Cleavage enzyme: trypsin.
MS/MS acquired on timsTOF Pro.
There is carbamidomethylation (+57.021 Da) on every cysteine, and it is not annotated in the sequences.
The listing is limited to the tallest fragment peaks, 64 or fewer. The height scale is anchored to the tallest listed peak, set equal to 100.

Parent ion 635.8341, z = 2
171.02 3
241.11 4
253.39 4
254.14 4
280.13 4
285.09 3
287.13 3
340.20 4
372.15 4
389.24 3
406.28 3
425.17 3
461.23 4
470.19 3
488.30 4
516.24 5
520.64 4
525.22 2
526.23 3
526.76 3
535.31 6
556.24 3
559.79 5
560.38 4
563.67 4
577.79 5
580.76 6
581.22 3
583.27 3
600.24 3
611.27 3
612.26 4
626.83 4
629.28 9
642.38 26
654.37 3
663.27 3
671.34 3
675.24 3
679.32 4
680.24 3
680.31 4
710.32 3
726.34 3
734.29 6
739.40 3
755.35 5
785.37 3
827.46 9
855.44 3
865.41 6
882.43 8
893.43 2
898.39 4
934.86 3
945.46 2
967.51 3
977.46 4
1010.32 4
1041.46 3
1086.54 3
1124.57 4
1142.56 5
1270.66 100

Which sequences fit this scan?
KGEEANPGVLEK, 99%

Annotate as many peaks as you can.
389.24  y3
488.30  y4
611.27  b6-H2O
612.26  b6-NH3
626.83  prec-H2O(2+)
629.28  b6
642.38  y6
726.34  b7
739.40  y7-NH3
827.46  y8
865.41  b9-NH3
882.43  b9
1124.57  b11
1142.56  y11
1270.66  prec

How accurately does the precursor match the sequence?
The theoretical m/z is 635.8355, which gives an error of -2.2 ppm.

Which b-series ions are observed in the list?
b6, b7, b9 and b11.

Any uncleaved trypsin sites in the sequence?
1 missed: after K1.

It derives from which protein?
Ig-like domain-containing protein (A0A674B0S0, Salmo trutta), residues 107 to 118 (other genes whose proteins hold it: 2).